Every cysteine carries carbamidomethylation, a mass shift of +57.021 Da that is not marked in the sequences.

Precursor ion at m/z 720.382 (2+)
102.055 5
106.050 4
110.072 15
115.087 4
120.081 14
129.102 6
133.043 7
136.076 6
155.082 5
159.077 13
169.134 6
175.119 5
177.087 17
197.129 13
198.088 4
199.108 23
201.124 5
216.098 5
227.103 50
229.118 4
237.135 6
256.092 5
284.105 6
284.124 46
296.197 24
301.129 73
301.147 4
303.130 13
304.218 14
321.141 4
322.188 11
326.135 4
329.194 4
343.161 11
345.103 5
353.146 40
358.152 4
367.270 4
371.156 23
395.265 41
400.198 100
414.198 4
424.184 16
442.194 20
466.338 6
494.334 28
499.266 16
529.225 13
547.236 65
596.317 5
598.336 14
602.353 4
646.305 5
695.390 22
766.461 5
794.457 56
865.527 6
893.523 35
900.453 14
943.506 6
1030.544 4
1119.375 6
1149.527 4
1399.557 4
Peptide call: YHVPVVVVPEGSAS (99%)
Chemical formula: C66H102N16O20; Share of listed intensity explained: 75%; Cleavages seen: 10 of 13; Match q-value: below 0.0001; From protein: Dolichyl-diphosphooligosaccharide--protein glycosyltransferase subunit 2 (RPN2, P04844); Residues: 267-280; Organism: Homo sapiens; Measured neutral mass: 1438.749 Da
Assigned peaks: 102.055 immonium E; 106.050 y1; 110.072 immonium H; 136.076 immonium Y; 159.077 y2-H2O; 169.134 internal VP-CO; 177.087 y2; 197.129 internal VP; 198.088 internal GSA-H2O; 199.108 internal PE-CO; 216.098 internal GSA; 227.103 internal PE; 237.135 internal HV; 284.124 internal PEG; 296.197 internal VPV; 301.129 b2; 303.130 y4-H2O; 321.141 y4; 371.156 internal PEGS; 395.265 internal VPVV; 400.198 b3; 442.194 internal PEGSA; 494.334 internal PVVVV; 529.225 y6-H2O; 547.236 y6; 596.317 b5; 646.305 y7; 695.390 b6; 766.461 a7; 794.457 b7; 865.527 a8; 893.523 b8; 943.506 y10

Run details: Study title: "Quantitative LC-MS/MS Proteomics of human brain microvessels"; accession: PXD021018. The sample analysed here came from Homo sapiens. Recorded for this sample: material: brain microvessels; extract: tryptic peptides (FASP). Digestion enzyme: trypsin. These are HCD spectra acquired on Q Exactive HF.